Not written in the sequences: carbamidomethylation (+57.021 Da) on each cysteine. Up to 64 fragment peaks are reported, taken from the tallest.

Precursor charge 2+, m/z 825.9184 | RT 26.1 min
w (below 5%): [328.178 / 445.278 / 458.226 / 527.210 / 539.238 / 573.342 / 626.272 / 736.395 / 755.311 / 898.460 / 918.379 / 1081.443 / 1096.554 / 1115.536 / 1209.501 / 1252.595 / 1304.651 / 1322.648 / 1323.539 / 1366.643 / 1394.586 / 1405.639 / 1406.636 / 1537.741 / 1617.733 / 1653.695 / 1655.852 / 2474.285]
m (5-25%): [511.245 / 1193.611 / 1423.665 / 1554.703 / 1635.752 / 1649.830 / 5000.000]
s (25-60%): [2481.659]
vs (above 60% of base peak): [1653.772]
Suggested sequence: ITNEPPTGMQANLHK
Reliability: 0.90
Modified residues: none
Calculated mass: 1649.8195 Da
Precursor mass error: +1.6 ppm
Intensity explained: 13%
Observed mass: 1649.822 Da
Residues the ladder does not order: T2-N3, P6-T7, G8-K15
Interpreted peaks: 458.23 (b4) | 898.46 (y8) | 1096.55 (y10) | 1193.61 (y11) | 1304.65 (y12-H2O) | 1322.65 (y12) | 1537.74 (y14)

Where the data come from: The sample was sourced from Adineta vaga. Sample details: material: whole animal soluble protein extract. The peptides result from digestion with trypsin. Spectra were acquired on timsTOF Pro.